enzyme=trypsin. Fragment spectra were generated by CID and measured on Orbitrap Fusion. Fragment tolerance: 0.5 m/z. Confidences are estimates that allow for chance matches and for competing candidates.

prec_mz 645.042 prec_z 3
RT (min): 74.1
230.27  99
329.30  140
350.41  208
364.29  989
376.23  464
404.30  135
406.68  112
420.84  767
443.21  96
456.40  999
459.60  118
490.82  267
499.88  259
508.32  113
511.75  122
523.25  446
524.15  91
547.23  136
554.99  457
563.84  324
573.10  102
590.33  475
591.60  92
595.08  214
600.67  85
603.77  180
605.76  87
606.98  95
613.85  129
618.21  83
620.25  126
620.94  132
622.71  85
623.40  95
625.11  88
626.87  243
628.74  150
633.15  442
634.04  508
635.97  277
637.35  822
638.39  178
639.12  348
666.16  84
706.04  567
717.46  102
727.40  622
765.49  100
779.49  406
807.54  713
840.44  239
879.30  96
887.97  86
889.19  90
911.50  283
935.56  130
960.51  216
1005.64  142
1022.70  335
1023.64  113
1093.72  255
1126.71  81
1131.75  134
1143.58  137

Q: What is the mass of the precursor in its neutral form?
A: It comes to 1932.104 Da, via (m/z − 1.00728) × 3.

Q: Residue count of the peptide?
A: Residues: 12.

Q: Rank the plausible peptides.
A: [+229.1629]-NVFHIASQK[+42.0106]NFK[+229.1629] (very strong, 99%)

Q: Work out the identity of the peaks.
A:
  376.23 y1+
  523.25 y2+
  637.35 y3+
  807.54 y4+
  404.30 y4++
  935.56 y5+
  1022.70 y6+
  511.75 y6++
  1093.72 y7+
  547.23 y7++
  603.77 y8++
  443.21 b2+
  590.33 b3+
  727.40 b4+
  364.29 b4++
  840.44 b5+
  420.84 b5++
  911.50 b6+
  456.40 b6++
  499.88 b7++
  1126.71 b8+
  563.84 b8++
  706.04 b10++
  779.49 b11++
  490.82 b7-H2O++
  554.99 b8-H2O++
  639.12 prec-H2O+++
  524.15 y2+ 13C
  638.39 y3+ 13C
  1023.64 y6+ 13C